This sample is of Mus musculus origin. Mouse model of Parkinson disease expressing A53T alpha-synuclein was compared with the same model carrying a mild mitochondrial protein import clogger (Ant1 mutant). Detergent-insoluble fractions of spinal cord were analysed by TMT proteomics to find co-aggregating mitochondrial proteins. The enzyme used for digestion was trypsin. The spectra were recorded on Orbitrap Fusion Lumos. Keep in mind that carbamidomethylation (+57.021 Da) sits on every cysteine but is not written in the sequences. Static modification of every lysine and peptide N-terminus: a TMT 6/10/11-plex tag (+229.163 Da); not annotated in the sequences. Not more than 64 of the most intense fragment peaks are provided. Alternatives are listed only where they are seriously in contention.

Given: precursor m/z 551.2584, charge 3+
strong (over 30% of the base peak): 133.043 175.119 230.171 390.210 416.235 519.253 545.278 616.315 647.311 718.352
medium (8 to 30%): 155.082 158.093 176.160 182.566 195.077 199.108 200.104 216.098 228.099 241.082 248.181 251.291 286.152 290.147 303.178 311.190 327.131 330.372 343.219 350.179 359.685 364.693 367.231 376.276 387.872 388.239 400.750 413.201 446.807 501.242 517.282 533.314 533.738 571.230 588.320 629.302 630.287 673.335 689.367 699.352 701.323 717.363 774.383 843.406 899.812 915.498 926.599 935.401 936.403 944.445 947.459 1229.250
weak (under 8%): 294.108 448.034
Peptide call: GEEATGCAQESQR [99%]
Chemical formula: C61[13C]4H107N20[15N]O27S | Monoisotopic mass: 1650.7471 Da | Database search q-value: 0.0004 | Measured neutral mass: 1650.753 Da | Residues the ladder does not order: G1-E2
What each peak is:
  545.278 b3
  175.119 y1
  616.315 b4
  230.171 cleaved tag
  390.210 y3
  519.253 y4
  718.352 y6
  647.311 y5
  133.043 imm C(cam)
  416.235 b2
  717.363 b5
  517.282 a3
  774.383 b6
  158.093 y1-NH3
  699.352 b5-H2O
  630.287 y5-NH3
  200.104 int. AQ
  629.302 y5-H2O
  588.320 a4
  286.152 y2-NH3
  216.098 int. SQ
  388.239 a2
  689.367 a5
  303.178 y2
  501.242 y4-H2O
  935.401 y8
  701.323 y6-NH3